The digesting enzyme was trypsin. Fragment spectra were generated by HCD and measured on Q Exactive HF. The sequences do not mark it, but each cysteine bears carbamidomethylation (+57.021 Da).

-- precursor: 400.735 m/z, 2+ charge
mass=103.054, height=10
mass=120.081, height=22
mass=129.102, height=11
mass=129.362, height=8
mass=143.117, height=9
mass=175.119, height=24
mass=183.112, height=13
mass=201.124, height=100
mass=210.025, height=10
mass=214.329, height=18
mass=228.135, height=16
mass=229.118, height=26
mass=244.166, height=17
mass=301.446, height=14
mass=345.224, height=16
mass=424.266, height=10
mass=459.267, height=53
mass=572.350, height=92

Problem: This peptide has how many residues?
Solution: A total of 7 residues.

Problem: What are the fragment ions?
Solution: 175.119: y1; 345.224: y3; 459.267: y4; 572.350: y5; 229.118: b2; 201.124: a2; 228.135: LN internal

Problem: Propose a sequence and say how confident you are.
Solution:
- DLLNIGR: 95%